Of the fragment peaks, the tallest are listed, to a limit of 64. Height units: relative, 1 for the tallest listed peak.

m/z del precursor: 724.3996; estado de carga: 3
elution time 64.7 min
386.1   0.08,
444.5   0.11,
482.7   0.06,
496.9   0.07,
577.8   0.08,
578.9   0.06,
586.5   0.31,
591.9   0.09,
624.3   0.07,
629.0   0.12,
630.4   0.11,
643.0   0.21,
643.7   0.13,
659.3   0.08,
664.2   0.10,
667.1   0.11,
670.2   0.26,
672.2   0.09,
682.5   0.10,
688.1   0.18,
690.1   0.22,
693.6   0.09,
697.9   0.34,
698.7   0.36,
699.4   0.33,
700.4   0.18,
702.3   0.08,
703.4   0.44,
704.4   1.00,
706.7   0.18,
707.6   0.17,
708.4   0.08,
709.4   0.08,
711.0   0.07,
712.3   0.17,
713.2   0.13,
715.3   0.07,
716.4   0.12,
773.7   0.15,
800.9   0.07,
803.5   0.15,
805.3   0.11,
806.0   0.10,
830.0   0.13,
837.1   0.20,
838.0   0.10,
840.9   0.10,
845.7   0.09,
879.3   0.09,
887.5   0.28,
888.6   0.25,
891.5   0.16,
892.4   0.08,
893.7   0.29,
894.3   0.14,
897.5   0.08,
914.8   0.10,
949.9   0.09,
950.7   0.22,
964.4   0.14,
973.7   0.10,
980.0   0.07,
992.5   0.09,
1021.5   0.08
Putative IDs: {"[Carbamidomethyl]-TNLLQVC[Carbamidomethyl]ERIPTISTQLK": 0.35}
Observed mass: 2170.177 Da
Peak annotations:
| m/z | ion |
|---|---|
| 386.1 | b3 |
| 482.7 | y12^3 |
| 586.5 | b9^2 |
| 643.0 | b10^2 |
| 709.4 | b6-NH3 |
| 837.1 | y14^2 |
| 887.5 | y8 |
| 893.7 | y15^2 |

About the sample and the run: Digestion of the proteins employed trypsin. MS/MS fragmentation: CID. Low-resolution MS/MS; allow 0.5 m/z on fragment masses.